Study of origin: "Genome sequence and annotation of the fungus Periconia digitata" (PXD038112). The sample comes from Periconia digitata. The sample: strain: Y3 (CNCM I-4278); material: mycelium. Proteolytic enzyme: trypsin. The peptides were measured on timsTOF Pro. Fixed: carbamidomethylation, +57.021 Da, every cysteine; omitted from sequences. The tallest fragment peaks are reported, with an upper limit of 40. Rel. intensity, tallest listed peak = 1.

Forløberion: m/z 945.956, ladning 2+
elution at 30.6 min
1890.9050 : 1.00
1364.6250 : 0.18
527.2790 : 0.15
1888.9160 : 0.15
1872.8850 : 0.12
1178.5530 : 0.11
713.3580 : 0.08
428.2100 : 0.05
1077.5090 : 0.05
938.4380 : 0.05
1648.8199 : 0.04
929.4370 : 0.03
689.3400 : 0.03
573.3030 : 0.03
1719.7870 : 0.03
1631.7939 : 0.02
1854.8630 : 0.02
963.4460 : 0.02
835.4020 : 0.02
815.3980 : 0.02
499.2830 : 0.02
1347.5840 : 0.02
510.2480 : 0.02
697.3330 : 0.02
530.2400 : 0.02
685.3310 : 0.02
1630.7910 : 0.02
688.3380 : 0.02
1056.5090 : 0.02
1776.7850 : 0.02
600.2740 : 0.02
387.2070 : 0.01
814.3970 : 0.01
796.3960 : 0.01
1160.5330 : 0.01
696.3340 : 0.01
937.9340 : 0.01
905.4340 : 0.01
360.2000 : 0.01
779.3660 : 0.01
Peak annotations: {"precursor+": 1890.9050, "y11+": 1364.6250, "b5+": 527.2790, "y10+": 1178.5530, "b6+": 713.3580, "b4+": 428.2100, "y9+": 1077.5090, "y5+": 573.3030, "y14-H2O+ iso1": 1631.7939, "y8+": 963.4460, "y7+": 835.4020, "a5+": 499.2830, "y11-NH3+": 1347.5840, "b5-NH3+": 510.2480, "y9-H2O++": 530.2400, "y14-H2O+": 1630.7910, "y6+": 688.3380, "b9+": 1056.5090, "b7+": 814.3970, "b7-H2O+": 796.3960, "y10-H2O+": 1160.5330, "b6-NH3+": 696.3340, "y3+": 360.2000}
Plausible peptides:
1) LENAVWTNQFDNVANR (0.99)
Molecular formula: C82H123N25O27; Monoisotopic mass: 1889.9020 Da; Intensity explained: 76%; Cleavages seen: 9 of 15; Protein match: Cysteine synthase 1 (PDIGIT_LOCUS2565, A0A9W4XR07); Observed mass: 1889.897 Da; Order not shown by the fragments: L1-A4, N12-V13, A14-R16